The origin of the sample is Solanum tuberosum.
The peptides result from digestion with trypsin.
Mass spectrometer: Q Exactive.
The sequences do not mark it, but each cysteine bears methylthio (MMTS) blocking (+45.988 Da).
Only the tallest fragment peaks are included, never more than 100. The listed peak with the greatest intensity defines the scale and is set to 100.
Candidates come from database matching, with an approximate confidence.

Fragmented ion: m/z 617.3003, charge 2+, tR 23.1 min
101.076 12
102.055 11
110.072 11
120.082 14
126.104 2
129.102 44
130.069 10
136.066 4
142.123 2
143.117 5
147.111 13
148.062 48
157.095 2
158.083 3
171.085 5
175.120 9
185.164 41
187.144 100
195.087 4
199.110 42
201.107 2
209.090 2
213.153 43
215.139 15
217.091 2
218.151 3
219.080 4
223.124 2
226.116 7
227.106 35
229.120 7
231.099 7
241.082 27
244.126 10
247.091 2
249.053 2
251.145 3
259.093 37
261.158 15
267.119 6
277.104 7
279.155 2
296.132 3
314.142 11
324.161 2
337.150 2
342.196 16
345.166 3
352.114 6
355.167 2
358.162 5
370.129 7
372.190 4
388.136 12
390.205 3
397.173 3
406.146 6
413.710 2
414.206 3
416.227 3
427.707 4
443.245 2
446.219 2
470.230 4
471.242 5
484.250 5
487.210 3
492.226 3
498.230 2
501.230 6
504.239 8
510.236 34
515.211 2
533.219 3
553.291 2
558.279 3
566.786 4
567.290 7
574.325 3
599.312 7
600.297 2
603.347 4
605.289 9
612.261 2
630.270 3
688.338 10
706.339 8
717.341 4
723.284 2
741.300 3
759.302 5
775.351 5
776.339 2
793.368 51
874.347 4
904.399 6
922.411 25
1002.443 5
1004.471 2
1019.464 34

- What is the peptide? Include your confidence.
  TLPESTTNENK
How sure: high

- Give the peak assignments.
  a2 = 187.144, y7 = 793.368, y1-H2O = 129.102, y9 = 1019.464, y9^2+ = 510.236, y8 = 922.411, b2 = 215.139, y2 = 261.158, y1 = 147.111, immonium E = 102.055, y2-NH3 = 244.126, y5 = 605.289, y4 = 504.239, y6 = 706.339, y9-H2O^2+ = 501.230, y8-H2O = 904.399, y9-NH3 = 1002.443, y7-H2O = 775.351, y10^2+ = 566.786, y3-H2O = 372.190, y4-NH3 = 487.210, internal PESTTN = 630.270, y7-NH3 = 776.339

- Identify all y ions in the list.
  y1, y2, y4, y5, y6, y7, y8, y9 and y10.

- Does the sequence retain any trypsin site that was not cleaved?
  The peptide contains none.

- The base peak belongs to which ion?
  m/z 187.144 is due to a2, that is, the first 2 residues (TL), charge 1+, minus CO.